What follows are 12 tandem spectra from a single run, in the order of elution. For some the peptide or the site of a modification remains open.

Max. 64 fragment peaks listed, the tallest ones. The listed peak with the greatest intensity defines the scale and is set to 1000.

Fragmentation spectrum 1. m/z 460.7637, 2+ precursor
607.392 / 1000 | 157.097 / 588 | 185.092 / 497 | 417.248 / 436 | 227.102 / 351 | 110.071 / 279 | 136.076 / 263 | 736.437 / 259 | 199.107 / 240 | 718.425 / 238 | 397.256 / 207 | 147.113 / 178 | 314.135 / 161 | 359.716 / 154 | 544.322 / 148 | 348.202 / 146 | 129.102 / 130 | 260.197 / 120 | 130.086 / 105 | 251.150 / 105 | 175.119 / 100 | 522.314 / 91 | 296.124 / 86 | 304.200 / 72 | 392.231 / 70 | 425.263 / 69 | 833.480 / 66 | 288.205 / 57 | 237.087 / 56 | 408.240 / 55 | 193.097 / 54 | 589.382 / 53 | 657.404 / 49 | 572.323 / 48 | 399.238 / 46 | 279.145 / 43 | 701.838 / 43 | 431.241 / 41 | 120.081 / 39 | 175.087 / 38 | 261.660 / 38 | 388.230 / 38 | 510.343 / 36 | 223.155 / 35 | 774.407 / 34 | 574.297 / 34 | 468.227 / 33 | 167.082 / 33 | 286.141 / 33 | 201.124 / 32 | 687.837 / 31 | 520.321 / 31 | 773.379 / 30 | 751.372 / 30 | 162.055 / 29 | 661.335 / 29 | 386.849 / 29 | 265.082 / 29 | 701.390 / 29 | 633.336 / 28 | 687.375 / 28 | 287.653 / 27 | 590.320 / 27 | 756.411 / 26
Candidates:
#1 SPEPIHLK - confident
Modifications: none; Formula: C42H69N11O12; Monoisotopic mass: 919.5127 Da
Annotation: imm. H = 110.071, y1-H2O = 129.102, y1-NH3 = 130.086, y1 = 147.113, a2 = 157.097, b2-H2O = 167.082, b2 = 185.092, internal PE-CO = 199.107, internal IH-CO = 223.155, internal PE = 227.102, internal IH = 251.150, y2 = 260.197, a3 = 286.141, b3-H2O = 296.124, y5 2+ = 304.200, b3 = 314.135, internal PIH = 348.202, y6-H2O 2+ = 359.716, y3 = 397.256, y7-H2O 2+ = 408.240, y7 2+ = 417.248, y4 = 510.343, internal PEPIH = 574.297, y5 = 607.392, a6 = 633.336, b6 = 661.335, y6-H2O = 718.425, y6 = 736.437, b7-H2O = 756.411, b7 = 774.407

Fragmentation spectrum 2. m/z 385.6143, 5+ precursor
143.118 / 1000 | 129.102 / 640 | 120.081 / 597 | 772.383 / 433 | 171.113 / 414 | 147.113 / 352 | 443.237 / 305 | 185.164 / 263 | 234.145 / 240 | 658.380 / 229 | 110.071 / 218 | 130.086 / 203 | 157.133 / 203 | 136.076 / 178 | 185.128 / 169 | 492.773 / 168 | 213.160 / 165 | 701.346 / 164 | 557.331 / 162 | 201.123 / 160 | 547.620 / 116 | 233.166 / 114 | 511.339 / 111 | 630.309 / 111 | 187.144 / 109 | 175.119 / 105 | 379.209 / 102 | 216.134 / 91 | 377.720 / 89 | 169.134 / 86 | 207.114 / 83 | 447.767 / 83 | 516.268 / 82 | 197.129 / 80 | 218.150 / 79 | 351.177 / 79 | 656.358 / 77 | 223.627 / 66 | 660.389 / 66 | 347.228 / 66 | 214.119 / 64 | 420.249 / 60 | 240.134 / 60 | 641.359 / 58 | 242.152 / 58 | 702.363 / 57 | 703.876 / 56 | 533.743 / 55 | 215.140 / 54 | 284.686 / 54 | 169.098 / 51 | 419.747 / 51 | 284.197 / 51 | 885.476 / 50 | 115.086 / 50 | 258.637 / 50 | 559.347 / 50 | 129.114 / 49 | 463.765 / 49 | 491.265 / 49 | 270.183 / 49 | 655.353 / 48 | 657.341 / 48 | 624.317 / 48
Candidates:
#1 LAVAYKQPIHHN[+0.9840]GFISK - tentative
#2 LAVAYKQ[+0.9840]PIHHNGFISK - doubtful
The site of the modification is ambiguous.
Annotation for the first candidate: imm. H = 110.071, imm. F = 120.081, y1-H2O = 129.102, y1-NH3 = 130.086, imm. Y = 136.076, y1 = 147.113, a2 = 157.133, b2 = 185.128, y2-H2O = 216.134, y2 = 234.145, internal AVA = 242.152, b3 = 284.197, y3 = 347.228, y14 3+ = 547.620, y12 2+ = 703.876

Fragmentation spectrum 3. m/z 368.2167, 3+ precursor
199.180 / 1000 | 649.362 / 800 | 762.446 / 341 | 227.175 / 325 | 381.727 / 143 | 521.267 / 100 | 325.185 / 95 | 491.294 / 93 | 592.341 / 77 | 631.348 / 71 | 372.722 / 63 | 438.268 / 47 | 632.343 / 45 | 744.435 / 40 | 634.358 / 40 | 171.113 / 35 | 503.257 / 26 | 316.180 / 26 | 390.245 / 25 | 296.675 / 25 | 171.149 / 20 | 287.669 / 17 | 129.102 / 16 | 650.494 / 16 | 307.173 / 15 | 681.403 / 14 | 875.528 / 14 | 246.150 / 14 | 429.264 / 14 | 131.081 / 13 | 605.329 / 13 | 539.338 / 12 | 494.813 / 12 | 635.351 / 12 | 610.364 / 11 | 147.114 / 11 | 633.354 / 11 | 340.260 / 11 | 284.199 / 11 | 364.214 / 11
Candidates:
#1 ILMLGLDAAGK as its M+1 isotope - leaning
#2 INLKIGESTK - doubtful
More than one peptide fits the precursor and some of the fragments.
Annotation for the first candidate: y1 = 147.114, a2 = 199.180, b2 = 227.175, internal LGL = 284.199, y6 2+ = 287.669, y7-H2O 2+ = 307.173, y7 2+ = 316.180, y8-NH3 2+ = 364.214, y8 2+ = 372.722, y7 = 631.348, y8 = 744.435

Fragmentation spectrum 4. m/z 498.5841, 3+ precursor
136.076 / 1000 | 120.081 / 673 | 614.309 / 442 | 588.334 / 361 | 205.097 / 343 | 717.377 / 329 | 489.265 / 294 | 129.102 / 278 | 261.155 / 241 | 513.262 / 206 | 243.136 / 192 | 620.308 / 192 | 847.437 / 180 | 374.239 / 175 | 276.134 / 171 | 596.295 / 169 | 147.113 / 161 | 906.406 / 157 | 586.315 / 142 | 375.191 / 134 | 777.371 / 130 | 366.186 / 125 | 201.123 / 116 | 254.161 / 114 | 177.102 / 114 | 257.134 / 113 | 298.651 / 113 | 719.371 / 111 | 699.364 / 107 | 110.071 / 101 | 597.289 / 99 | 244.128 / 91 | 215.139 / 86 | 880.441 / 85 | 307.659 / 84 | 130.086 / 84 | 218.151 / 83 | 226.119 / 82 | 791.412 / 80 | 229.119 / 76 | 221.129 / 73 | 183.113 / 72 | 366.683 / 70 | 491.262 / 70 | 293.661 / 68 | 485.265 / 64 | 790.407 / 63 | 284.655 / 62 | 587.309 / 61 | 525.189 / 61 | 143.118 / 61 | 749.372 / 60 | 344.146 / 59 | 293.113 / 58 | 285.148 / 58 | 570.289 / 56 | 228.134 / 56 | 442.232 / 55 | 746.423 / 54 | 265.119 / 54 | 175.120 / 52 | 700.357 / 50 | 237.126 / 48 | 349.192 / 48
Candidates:
#1 PRMQTYEVDLNK - confident
Modifications: none; Formula: C64H104N18O21S; Monoisotopic mass: 1492.7344 Da; Organism: Mus musculus
Annotation: y1-H2O = 129.102, y1-NH3 = 130.086, imm. Y = 136.076, y1 = 147.113, internal EV-CO = 201.123, internal LN = 228.134, internal EV = 229.119, internal TY-CO = 237.126, y2-NH3 = 244.128, b2 = 254.161, b4 2+ = 257.134, y2 = 261.155, internal TY = 265.119, internal YE = 293.113, b5-H2O 2+ = 298.651, b5 2+ = 307.659, internal EVD = 344.146, y3 = 374.239, internal VDLN = 442.232, a4 = 485.265, y4 = 489.265, b4 = 513.262, a5 = 586.315, y5 = 588.334, b5-H2O = 596.295, b5 = 614.309, y6-H2O = 699.364, y6-NH3 = 700.357, y6 = 717.377, a6 = 749.372, b6 = 777.371, y7 = 880.441, b7 = 906.406

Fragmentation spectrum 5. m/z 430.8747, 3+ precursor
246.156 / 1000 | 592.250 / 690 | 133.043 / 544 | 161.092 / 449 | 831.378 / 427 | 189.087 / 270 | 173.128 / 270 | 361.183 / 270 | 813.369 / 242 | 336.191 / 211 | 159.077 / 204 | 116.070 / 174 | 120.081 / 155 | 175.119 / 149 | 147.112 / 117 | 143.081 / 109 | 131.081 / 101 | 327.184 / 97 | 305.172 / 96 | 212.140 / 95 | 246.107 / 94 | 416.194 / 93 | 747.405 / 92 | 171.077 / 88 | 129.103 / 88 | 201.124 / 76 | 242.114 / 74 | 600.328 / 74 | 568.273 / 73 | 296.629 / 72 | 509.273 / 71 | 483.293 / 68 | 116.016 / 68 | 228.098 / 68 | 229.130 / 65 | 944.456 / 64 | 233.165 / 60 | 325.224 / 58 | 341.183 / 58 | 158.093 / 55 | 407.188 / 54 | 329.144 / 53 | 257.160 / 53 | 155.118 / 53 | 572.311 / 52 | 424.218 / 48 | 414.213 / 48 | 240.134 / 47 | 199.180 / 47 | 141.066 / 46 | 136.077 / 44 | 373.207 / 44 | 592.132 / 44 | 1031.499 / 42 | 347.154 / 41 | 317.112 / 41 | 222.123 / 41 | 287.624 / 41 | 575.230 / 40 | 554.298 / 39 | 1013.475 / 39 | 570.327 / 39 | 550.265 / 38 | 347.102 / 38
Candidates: no peptide assigned

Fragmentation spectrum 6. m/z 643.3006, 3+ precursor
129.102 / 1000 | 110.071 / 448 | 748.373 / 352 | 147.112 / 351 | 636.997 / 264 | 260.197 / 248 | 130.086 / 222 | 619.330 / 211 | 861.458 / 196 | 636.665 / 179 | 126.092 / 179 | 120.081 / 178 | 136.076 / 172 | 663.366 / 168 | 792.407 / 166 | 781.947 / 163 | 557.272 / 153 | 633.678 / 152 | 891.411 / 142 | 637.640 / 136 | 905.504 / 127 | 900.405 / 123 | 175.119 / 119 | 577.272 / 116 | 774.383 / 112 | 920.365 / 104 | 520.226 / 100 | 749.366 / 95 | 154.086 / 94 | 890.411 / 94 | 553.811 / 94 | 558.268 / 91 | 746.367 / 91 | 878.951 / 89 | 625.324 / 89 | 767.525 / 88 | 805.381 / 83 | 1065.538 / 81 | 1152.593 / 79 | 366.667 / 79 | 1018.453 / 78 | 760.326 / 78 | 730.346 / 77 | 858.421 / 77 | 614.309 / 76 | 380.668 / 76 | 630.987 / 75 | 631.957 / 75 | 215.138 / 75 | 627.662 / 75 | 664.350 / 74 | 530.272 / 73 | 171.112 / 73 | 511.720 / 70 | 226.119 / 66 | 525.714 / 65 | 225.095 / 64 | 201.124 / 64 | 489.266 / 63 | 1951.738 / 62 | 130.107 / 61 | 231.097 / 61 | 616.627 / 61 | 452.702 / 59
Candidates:
#1 KYDTDH[+15.9949]SGFIETEELK - doubtful
Annotation: imm. H = 110.071, imm. F = 120.081, y1-H2O = 129.102, y1-NH3 = 130.086, y1-H2O iso1 = 130.107, imm. Y = 136.076, y1 = 147.112, y2 = 260.197, b9-NH3 2+ = 525.714, y5 = 619.330, y6 = 748.373, y7 = 861.458, b15 2+ = 891.411, y15 2+ = 900.405, b8 = 920.365, y9 = 1065.538, y10 = 1152.593

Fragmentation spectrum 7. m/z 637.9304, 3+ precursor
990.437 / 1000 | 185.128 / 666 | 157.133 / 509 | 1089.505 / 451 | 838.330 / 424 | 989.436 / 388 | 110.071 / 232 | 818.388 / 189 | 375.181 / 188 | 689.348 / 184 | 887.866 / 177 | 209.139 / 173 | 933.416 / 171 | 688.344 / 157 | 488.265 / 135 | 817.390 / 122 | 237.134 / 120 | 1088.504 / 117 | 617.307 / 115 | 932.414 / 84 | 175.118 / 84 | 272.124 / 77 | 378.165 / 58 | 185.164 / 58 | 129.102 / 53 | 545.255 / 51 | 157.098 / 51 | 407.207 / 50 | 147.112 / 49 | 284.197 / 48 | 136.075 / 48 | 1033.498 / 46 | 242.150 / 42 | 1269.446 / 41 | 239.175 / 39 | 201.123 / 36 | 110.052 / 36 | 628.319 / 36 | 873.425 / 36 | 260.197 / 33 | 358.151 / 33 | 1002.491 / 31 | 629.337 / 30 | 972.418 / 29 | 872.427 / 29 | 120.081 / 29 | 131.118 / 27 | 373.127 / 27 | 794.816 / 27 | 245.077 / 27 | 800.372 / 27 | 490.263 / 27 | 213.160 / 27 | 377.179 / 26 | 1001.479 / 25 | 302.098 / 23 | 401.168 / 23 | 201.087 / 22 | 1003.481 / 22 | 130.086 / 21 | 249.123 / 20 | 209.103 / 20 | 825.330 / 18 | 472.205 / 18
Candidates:
#1 HVSSEEMMRECADMTR - leaning
Annotation: imm. H = 110.071, y1 = 175.118, a2 = 209.139, b2 = 237.134, y3 = 407.207, y13 2+ = 794.816, y7 = 825.330, y14 2+ = 838.330, y15 2+ = 887.866

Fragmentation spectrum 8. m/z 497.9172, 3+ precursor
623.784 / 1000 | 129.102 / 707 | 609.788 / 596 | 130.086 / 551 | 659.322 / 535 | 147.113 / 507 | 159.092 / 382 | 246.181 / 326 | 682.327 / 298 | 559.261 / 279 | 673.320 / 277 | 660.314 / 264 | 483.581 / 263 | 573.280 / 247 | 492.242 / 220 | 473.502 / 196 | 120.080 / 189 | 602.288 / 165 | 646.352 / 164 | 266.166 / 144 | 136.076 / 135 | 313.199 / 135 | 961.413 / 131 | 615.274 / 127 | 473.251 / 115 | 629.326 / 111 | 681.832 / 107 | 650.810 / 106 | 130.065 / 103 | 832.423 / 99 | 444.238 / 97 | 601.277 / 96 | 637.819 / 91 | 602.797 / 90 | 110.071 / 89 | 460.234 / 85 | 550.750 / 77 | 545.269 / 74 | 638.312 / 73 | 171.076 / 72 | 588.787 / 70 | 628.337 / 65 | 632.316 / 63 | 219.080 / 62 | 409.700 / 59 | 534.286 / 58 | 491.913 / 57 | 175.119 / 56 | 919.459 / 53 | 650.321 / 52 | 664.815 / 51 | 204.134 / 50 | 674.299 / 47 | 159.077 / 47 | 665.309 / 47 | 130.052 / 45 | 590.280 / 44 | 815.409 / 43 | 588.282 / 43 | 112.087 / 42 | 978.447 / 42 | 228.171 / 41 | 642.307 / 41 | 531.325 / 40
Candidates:
#1 [+43.0058]-LRMESWDREVK - fairly confident
Modifications: carbamylation on the N-terminus; Formula: C63H102N20O20S; Monoisotopic mass: 1490.7300 Da; Organism: Mus musculus
Annotation: imm. R-NH3 = 112.087, a1 = 129.102, y1-NH3 = 130.086, y1 = 147.113, imm. W = 159.092, y2-H2O = 228.171, y2 = 246.181, y4 2+ = 266.166, b2 = 313.199, b3 = 444.238, y7 2+ = 460.234, p-H2O 3+ = 491.913, p-NH3 3+ = 492.242, y4 = 531.325, b8-NH3 2+ = 550.750, b8 2+ = 559.261, b4 = 573.280, y9 2+ = 590.280, b9-NH3 2+ = 615.274, b9 2+ = 623.784, y5-H2O = 628.337, y5-NH3 = 629.326, a5 = 632.316, b5-H2O = 642.307, y5 = 646.352, y10-H2O 2+ = 659.322, b5 = 660.314, b10 2+ = 673.320, y6-NH3 = 815.409, y6 = 832.423, y7 = 919.459, b7 = 961.413

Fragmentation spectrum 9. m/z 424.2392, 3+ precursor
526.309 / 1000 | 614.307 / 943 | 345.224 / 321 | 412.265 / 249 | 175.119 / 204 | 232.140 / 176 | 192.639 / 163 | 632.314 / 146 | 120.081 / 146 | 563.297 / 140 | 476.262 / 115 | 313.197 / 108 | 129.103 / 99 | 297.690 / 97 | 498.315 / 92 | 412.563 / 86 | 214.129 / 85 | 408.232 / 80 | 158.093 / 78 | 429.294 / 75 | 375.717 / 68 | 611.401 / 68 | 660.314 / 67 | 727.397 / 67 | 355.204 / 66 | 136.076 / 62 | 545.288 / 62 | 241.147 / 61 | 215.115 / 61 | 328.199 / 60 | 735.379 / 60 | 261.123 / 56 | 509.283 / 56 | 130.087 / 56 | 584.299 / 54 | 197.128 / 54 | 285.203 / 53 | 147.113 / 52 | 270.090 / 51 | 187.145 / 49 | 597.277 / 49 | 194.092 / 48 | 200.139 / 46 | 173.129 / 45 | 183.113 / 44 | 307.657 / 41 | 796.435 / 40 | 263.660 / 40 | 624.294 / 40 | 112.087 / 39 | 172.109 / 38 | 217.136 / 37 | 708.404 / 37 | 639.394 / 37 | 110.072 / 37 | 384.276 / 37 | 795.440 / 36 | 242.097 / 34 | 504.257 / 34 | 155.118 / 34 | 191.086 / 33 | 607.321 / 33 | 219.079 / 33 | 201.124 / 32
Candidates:
#1 GRVVNIS[-18.0106]SMLGR - leaning
#2 GRVVNISS[-18.0106]MLGR - doubtful
The site of the modification is ambiguous.
Annotation for the first candidate: imm. R-NH3 = 112.087, internal IS[-18.0106]-CO = 155.118, y1-NH3 = 158.093, y1 = 175.119, internal IS[-18.0106] = 183.113, internal SM-CO = 191.086, b2 = 214.129, y2-NH3 = 215.115, internal SM = 219.079, y2 = 232.140, b5 2+ = 263.660, a3 = 285.203, y6-H2O 2+ = 307.657, b3 = 313.197, y3-NH3 = 328.199, y3 = 345.224, b4 = 412.265, y4 = 476.262, a5 = 498.315, b5-NH3 = 509.283, b5 = 526.309, y5-H2O = 545.288, y5 = 563.297, a6 = 611.401, y6-H2O = 614.307, y6 = 632.314, b6 = 639.394, b7 = 708.404, y7-H2O = 727.397, b8 = 795.440

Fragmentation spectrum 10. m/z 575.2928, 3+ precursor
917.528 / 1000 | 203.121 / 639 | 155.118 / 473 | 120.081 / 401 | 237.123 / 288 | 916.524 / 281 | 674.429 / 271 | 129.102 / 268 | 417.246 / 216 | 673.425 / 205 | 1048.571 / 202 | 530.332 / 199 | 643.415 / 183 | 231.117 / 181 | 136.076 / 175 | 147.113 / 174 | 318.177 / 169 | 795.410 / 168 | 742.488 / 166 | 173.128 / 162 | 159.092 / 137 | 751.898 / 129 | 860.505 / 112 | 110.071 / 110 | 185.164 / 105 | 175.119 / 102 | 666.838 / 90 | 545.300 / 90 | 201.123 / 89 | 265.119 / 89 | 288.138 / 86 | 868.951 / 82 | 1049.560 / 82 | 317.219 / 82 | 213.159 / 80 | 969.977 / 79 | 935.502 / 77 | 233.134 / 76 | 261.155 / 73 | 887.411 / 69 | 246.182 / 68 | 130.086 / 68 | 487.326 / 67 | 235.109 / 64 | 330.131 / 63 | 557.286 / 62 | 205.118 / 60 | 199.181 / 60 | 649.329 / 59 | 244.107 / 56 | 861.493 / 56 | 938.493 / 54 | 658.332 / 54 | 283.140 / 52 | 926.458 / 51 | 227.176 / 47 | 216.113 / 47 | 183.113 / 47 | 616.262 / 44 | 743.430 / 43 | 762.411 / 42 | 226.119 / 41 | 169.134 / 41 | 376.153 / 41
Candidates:
#1 TYSW[+15.9949]DNAQVLLVGNK - tentative
#2 TYSW[+15.9949]DNAQVILVGNK - doubtful
The sequence fits with Ile and with Leu.
Annotation for the first candidate: y1-H2O = 129.102, y1-NH3 = 130.086, imm. Y = 136.076, y1 = 147.113, imm. W = 159.092, a2 = 237.123, y2 = 261.155, b2 = 265.119, y3 = 318.177, y4 = 417.246, y5 = 530.332, y6 = 643.415, y7 = 742.488

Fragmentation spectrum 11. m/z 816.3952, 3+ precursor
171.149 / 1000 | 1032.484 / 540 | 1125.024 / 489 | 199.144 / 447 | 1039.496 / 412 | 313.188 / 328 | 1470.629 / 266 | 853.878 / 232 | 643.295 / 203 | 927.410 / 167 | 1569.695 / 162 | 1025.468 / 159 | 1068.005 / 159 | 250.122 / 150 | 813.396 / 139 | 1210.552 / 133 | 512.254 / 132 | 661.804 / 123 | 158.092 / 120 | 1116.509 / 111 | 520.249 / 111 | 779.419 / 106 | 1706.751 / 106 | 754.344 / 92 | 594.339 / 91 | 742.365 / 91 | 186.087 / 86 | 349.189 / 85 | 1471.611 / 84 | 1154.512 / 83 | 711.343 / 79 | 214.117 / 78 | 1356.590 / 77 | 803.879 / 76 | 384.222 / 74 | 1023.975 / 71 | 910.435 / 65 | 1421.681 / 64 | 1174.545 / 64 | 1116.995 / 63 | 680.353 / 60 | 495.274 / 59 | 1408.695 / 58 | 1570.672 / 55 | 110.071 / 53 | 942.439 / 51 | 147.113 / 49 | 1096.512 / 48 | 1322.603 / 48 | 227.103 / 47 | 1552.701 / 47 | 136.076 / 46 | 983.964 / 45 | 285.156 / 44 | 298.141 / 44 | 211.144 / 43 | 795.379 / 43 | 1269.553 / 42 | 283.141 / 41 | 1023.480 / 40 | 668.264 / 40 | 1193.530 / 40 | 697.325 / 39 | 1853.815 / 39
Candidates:
#1 VVNAPIFHVNSDDPEAVMYVCK - confident
Modifications: none; Formula: C109H167N27O33S2; Monoisotopic mass: 2446.1661 Da
Annotation: imm. H = 110.071, imm. Y = 136.076, y1 = 147.113, internal NA-CO = 158.092, a2 = 171.149, internal NA = 186.087, b2 = 199.144, internal PI = 211.144, internal VN = 214.117, internal PE = 227.103, y2 = 250.122, internal NAP = 283.141, internal VNA = 285.156, internal PEA = 298.141, b3 = 313.188, y3 = 349.189, b4 = 384.222, internal PIFH = 495.274, y4 = 512.254, y9 2+ = 520.249, internal PIFHV = 594.339, y5 = 643.295, y6 = 742.365, y7 = 813.396, y15 2+ = 853.878, y16 2+ = 927.410, y8 = 942.439, y17 2+ = 983.964, y18-H2O 2+ = 1023.480, y18-NH3 2+ = 1023.975, y18 2+ = 1032.484, y9 = 1039.496, y19 2+ = 1068.005, y20-NH3 2+ = 1116.509, y20 2+ = 1125.024, y10 = 1154.512, y21 2+ = 1174.545, y11 = 1269.553, y12 = 1356.590, b13 = 1408.695, y13 = 1470.629, y14 = 1569.695, y15 = 1706.751, y16 = 1853.815

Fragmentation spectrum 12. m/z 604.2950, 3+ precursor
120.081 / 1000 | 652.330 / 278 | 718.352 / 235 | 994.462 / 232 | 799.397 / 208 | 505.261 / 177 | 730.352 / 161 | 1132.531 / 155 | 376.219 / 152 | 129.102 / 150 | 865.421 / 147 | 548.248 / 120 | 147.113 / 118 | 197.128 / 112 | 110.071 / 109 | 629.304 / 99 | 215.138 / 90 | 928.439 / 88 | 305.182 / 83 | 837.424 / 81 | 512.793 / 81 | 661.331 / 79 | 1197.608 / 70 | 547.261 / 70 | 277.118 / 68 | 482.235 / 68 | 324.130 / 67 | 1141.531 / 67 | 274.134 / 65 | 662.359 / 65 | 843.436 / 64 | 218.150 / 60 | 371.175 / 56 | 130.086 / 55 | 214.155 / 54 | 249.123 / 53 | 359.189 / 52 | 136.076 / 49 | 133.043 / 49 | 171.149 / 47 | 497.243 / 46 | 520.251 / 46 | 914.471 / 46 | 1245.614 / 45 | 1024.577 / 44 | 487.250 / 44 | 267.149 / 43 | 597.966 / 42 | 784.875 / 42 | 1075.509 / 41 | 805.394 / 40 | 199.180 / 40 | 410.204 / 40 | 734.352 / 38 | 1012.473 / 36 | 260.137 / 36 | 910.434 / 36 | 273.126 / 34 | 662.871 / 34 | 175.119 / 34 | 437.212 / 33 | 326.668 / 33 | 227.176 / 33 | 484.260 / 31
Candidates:
#1 Q[+0.9840]LADHLGFEFFEASAK - leaning
#2 QLADHLGFEFFEASAK as its M+1 isotope - doubtful
Either deamidation, or the instrument picked a heavier isotope.
Annotation for the first candidate: imm. H = 110.071, imm. F = 120.081, y1-H2O = 129.102, y1-NH3 = 130.086, y1 = 147.113, a2 = 215.138, y2 = 218.150, internal FE-CO = 249.123, internal FE = 277.118, y3 = 305.182, internal ADH = 324.130, y6 2+ = 326.668, y4-NH3 = 359.189, y4 = 376.219, internal LADH = 437.212, y5-H2O = 487.250, y5 = 505.261, b5-H2O = 548.248, y6 = 652.330, b6-H2O = 661.331, b7-H2O = 718.352, y14 2+ = 784.875, y7 = 799.397, b8-H2O = 865.421, y8-H2O = 910.434, y8 = 928.439, b9-H2O = 994.462, b9 = 1012.473, y9 = 1075.509, y10 = 1132.531, b10-H2O = 1141.531, y11 = 1245.614

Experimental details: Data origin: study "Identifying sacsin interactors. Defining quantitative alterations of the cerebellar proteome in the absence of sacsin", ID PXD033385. The study covers Homo sapiens and Mus musculus. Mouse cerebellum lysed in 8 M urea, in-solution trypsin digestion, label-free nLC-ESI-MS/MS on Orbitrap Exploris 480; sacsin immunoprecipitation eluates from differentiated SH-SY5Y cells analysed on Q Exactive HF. Sample details: strain: C57BL/6; material: cerebellum; genotype: wild type; extract: whole tissue lysate (8 M urea); method: Orbitrap Exploris 480. Enzyme: trypsin. Ion dissociation was performed by HCD.